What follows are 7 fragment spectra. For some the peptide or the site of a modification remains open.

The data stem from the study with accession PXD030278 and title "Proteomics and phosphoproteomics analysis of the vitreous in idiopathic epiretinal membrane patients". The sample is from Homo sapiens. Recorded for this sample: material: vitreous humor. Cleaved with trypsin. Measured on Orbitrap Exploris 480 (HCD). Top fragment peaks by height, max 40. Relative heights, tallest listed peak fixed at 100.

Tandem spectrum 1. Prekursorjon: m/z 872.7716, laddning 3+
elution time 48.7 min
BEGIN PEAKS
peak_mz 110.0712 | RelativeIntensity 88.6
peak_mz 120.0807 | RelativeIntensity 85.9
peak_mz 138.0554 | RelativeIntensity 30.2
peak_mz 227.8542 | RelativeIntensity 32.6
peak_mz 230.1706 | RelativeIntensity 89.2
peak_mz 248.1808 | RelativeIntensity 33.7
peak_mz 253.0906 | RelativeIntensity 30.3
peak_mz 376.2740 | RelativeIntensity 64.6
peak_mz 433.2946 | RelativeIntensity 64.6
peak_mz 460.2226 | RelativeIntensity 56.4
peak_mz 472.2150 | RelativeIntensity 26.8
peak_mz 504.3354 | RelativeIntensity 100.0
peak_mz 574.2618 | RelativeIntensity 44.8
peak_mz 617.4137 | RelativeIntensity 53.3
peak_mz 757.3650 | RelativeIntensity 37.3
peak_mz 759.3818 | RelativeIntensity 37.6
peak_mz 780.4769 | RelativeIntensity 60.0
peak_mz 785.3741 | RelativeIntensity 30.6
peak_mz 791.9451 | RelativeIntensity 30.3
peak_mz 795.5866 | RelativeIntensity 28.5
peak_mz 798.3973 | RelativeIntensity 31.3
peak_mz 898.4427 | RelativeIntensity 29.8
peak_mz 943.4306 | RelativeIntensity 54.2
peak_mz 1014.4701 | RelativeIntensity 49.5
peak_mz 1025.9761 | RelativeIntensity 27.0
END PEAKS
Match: [+229.1629]-IMN[-17.0265]GEADAM[+15.9949]SLDGGFVYIAGK[+229.1629] 0.35
Assigned peaks:
mz,ion
120.0807,imm(F)
230.1706,intact tag
376.2740,y1
433.2946,y2
504.3354,y3
617.4137,y4
757.3650,b5
780.4769,y5
943.4306,b7
1014.4701,b8

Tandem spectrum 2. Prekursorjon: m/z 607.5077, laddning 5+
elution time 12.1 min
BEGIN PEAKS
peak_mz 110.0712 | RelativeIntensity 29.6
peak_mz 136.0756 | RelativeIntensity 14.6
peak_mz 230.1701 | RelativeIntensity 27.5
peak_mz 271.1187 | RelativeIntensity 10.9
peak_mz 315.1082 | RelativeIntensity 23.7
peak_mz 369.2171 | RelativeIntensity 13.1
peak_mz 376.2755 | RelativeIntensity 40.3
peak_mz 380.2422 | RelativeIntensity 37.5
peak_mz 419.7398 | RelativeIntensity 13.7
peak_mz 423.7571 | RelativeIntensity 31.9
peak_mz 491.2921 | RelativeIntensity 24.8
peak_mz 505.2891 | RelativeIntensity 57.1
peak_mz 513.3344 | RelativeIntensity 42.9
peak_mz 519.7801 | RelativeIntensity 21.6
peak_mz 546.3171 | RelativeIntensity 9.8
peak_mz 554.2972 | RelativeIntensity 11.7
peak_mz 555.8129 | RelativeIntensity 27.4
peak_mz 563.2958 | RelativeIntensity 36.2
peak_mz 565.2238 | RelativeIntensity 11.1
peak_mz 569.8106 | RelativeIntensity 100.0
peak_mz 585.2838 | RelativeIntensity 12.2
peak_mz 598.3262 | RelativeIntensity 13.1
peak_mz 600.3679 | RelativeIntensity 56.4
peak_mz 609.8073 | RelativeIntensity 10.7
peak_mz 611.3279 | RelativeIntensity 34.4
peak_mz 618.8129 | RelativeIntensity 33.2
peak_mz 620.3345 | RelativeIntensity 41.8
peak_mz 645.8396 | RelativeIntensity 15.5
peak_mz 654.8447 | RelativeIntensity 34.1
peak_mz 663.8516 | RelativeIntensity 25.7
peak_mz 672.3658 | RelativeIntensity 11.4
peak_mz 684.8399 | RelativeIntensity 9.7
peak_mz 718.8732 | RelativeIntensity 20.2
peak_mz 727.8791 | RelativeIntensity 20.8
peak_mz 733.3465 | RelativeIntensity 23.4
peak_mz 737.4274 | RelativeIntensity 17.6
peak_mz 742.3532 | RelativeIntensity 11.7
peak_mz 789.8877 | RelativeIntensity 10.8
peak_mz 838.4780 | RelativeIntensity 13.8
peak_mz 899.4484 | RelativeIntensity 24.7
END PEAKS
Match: [+229.1629]-GK[+229.1629]DSYETSQLDDQ[-17.0265]SAETHSHK[+229.1629] 0.65 or [+229.1629]-GK[+229.1629]DSYETSQ[-17.0265]LDDQSAETHSHK[+229.1629] 0.05
These differ only in where the modification sits.
Assigned peaks for the first candidate:
mz,ion
110.0712,imm(H)
136.0756,imm(Y)
230.1701,intact tag
369.2171,y4 2+
376.2755,y1
380.2422,b3 2+
419.7398,y5 2+
423.7571,b4 2+
505.2891,b5 2+
513.3344,y2
519.7801,y7 2+
563.2958,y8 2+
569.8106,b6 2+
600.3679,y3
609.8073,y9-H2O 2+
611.3279,b7-H2O 2+
618.8129,y9 2+
620.3345,b7 2+
654.8447,b8-H2O 2+
663.8516,b8 2+
718.8732,b9-H2O 2+
727.8791,b9 2+
737.4274,y4
838.4780,y5
899.4484,b12 2+

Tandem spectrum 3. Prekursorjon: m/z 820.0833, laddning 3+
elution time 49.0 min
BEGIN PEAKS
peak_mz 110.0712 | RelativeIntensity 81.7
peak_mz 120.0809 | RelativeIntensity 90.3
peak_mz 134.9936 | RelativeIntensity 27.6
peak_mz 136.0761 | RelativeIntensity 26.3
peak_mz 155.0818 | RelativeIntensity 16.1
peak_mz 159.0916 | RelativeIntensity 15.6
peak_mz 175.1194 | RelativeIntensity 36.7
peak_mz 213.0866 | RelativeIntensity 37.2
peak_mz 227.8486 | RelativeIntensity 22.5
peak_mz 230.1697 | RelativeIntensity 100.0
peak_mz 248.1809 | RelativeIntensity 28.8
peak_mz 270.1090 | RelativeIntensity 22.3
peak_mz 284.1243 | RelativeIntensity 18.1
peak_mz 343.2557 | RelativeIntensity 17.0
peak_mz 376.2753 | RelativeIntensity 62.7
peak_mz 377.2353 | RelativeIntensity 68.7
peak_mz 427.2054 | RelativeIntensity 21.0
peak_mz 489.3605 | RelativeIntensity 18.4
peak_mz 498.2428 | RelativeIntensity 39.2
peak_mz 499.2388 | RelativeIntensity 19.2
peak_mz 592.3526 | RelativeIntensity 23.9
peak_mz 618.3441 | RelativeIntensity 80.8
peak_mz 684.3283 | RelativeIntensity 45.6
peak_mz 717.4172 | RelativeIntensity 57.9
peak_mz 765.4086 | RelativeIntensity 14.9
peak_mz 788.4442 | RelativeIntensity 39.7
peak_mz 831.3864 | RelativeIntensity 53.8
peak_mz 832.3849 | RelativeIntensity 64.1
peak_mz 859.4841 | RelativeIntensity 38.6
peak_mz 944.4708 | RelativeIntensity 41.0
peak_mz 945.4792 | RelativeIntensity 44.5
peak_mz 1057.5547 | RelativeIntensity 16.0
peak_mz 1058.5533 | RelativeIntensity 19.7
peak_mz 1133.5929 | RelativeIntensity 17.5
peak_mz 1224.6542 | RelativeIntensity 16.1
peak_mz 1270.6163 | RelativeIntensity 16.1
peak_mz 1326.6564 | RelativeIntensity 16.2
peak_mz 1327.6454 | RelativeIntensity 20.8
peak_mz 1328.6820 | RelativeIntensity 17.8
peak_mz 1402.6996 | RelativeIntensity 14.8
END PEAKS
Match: [+229.1629]-FP[+15.9949]QVAATGDGPDIIFWAHDR 0.75
Assigned peaks:
mz,ion
110.0712,imm(H)
120.0809,imm(F)
155.0818,int. GP
159.0916,imm(W)
175.1194,y1
213.0866,int. PD
230.1697,intact tag
270.1090,int. DGP
377.2353,b1
427.2054,y3
498.2428,y4
618.3441,b3
684.3283,y5
717.4172,b4
788.4442,b5
831.3864,y6
859.4841,b6
944.4708,y7
945.4792,y7 isotope
1057.5547,y8
1058.5533,y8 isotope
1326.6564,y11

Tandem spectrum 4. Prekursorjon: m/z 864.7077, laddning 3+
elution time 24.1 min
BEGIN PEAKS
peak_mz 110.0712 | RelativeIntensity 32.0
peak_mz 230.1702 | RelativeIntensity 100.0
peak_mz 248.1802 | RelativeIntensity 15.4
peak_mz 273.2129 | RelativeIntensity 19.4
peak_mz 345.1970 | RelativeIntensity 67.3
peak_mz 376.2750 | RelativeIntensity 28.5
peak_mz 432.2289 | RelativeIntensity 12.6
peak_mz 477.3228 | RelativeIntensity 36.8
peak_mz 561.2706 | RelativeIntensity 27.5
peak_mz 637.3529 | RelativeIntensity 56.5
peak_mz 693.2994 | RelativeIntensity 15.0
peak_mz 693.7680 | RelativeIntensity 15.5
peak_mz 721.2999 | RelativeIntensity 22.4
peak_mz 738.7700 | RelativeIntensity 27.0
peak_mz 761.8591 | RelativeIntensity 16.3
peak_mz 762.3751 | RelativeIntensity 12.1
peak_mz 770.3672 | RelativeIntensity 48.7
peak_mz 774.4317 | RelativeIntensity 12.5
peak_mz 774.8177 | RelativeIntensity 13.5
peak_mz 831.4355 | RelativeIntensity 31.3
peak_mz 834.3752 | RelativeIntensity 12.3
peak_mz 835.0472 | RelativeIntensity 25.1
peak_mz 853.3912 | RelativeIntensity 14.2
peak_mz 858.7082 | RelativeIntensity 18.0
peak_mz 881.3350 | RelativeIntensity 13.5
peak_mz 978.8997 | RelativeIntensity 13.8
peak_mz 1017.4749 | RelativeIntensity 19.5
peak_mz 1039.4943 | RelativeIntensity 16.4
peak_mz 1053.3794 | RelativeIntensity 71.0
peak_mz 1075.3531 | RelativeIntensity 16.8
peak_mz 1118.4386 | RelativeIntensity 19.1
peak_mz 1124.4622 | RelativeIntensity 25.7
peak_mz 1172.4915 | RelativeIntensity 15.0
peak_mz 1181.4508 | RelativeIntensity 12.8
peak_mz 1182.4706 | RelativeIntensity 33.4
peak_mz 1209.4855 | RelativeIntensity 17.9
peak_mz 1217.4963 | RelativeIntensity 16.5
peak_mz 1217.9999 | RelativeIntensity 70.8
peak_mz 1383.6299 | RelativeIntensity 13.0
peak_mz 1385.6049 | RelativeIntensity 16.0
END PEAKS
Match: unidentified

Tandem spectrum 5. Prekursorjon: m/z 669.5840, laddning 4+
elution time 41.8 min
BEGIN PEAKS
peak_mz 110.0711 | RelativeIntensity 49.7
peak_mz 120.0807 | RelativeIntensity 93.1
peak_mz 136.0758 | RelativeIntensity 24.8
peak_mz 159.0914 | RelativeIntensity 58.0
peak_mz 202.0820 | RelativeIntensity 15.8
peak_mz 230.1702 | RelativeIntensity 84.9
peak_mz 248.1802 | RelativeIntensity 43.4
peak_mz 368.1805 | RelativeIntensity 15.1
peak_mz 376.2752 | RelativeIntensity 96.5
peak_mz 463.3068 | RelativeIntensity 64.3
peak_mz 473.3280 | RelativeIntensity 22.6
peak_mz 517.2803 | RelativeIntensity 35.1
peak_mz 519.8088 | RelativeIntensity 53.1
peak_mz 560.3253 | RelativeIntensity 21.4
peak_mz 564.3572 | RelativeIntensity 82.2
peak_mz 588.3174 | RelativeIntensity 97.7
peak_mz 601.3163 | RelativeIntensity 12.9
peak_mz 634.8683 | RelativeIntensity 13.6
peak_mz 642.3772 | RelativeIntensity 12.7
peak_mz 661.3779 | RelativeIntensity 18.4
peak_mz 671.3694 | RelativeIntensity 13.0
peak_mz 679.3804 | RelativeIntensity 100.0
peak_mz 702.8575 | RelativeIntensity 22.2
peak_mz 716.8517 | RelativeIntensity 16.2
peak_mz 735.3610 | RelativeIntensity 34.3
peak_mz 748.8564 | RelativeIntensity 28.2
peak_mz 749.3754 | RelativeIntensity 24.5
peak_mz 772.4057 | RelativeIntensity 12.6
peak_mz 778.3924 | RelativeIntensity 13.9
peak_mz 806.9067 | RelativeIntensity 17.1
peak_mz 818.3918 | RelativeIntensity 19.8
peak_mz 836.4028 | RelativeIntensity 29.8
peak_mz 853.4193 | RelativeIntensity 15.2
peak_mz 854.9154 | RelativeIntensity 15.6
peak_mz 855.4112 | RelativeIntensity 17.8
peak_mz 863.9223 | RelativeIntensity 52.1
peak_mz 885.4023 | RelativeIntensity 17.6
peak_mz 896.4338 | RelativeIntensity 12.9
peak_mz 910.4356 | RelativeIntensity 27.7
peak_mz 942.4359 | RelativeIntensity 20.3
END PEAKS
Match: [+229.1629]-GETAM[+15.9949]TINGPWAWSNIDTSK[+229.1629] + a sodium ion in place of a proton (+21.982 Da) (site open) 0.90
Assigned peaks:
mz,ion
159.0914,imm(W)
202.0820,int. SN
230.1702,intact tag
376.2752,y1
463.3068,y2
517.2803,b3
560.3253,a4
564.3572,y3
588.3174,b4
601.3163,y8 2+
735.3610,b5
772.4057,b6-CH4SO
778.3924,y11 2+
806.9067,y12 2+
818.3918,b6-H2O
836.4028,b6
854.9154,y13-H2O 2+
855.4112,y13-NH3 2+
863.9223,y13 2+

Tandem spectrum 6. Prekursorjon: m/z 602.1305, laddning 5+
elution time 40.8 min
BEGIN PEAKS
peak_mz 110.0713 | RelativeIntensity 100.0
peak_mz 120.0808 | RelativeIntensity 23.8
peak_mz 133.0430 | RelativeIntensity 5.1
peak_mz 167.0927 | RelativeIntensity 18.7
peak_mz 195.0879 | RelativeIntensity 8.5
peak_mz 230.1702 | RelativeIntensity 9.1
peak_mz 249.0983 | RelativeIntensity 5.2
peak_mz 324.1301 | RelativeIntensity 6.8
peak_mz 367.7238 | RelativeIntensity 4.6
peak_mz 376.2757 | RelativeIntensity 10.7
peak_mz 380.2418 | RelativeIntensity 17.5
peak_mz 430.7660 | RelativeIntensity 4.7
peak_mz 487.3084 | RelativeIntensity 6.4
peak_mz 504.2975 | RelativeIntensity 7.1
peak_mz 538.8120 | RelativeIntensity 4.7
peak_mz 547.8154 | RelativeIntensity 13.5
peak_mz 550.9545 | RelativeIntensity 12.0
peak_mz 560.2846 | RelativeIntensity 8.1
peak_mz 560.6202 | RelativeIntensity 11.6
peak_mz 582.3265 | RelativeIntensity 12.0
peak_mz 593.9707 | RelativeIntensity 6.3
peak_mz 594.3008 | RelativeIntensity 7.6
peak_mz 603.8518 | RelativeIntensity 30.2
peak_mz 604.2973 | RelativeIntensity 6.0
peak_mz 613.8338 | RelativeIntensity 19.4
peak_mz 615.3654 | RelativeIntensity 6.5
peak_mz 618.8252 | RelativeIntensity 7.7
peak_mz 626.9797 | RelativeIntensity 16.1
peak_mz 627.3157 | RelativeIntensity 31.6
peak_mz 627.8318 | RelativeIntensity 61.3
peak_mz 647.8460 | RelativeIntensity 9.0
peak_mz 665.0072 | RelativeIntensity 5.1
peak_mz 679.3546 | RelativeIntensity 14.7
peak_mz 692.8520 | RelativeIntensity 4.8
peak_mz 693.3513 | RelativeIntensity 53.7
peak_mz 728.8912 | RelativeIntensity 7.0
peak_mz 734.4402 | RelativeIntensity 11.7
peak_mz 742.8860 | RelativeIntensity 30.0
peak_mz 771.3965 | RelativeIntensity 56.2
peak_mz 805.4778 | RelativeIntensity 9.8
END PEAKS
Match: [+229.1629]-K[+229.1629]GDTFSC[+57.0215]MVGHEALPLAFT[-18.0106]QK[+229.1629] 0.85
PTMs: a TMT 6/10/11-plex tag on the N-terminus, a TMT 6/10/11-plex tag on K1, carbamidomethylation on C7, dehydration on T19 and a TMT 6/10/11-plex tag on K21
Molecular formula: C127[13C]12H219N30[15N]3O36S2
Mass error: +2.8 ppm
Assigned peaks:
mz,ion
110.0713,imm(H)
120.0808,imm(F)
133.0430,imm(C(cam))
167.0927,int. GH-CO
195.0879,int. GH
230.1702,intact tag
324.1301,int. GHE
367.7238,y4 2+
376.2757,y1
380.2418,b3 2+
430.7660,b4 2+
487.3084,y2-NH3
504.2975,b5 2+
538.8120,b6-H2O 2+
547.8154,b6 2+
560.2846,b11 3+
560.6202,b11 3+ isotope
618.8252,b7-H2O 2+
626.9797,b13 3+
627.3157,b13 3+ isotope
627.8318,b7 2+
693.3513,b8 2+
734.4402,y4
742.8860,b9 2+
771.3965,b10 2+
805.4778,y5

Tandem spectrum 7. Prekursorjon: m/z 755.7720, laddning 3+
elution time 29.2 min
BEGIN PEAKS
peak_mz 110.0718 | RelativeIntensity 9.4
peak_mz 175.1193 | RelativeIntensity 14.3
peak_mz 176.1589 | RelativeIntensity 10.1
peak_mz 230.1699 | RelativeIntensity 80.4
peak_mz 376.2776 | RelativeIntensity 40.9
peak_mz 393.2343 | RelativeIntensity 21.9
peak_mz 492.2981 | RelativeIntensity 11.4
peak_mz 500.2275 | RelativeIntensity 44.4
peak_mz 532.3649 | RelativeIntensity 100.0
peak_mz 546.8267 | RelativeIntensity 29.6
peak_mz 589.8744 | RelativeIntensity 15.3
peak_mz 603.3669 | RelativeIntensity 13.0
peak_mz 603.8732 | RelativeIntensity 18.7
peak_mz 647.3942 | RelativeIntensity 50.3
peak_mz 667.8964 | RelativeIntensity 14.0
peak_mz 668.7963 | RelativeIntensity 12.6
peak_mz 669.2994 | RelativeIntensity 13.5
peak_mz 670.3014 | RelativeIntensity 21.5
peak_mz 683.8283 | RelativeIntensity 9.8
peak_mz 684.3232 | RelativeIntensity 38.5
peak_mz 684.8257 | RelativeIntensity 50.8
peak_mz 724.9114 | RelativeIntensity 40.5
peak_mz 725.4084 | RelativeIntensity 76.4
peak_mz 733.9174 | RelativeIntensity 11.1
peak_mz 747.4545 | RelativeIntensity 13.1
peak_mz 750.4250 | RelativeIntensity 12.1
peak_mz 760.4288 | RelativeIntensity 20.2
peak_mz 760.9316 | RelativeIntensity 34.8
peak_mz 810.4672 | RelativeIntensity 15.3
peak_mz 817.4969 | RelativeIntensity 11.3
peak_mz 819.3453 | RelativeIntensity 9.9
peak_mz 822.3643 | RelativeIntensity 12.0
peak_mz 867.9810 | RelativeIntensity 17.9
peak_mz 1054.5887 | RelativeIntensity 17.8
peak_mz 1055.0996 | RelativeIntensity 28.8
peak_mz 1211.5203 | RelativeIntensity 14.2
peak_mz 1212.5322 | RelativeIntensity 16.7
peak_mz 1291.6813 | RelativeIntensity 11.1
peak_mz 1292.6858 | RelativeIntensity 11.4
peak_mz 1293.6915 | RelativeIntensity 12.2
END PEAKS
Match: [+229.1629]-YVNK[+229.1629]EIQ[+0.9840]NAVN[+0.9840]GVK[+229.1629] 0.65 or [+229.1629]-YVNK[+229.1629]EIQN[+0.9840]AVN[+0.9840]GVK[+229.1629] 0.35
These differ only in where the modification sits.
Assigned peaks for the first candidate:
mz,ion
230.1699,intact tag
376.2776,y1
393.2343,b1
492.2981,b2
532.3649,y3
546.8267,b5 2+
603.3669,b6 2+
603.8732,b6 2+ isotope
647.3942,y4
667.8964,b7 2+
724.9114,b8 2+
760.4288,b9 2+
760.9316,b9 2+ isotope
817.4969,y6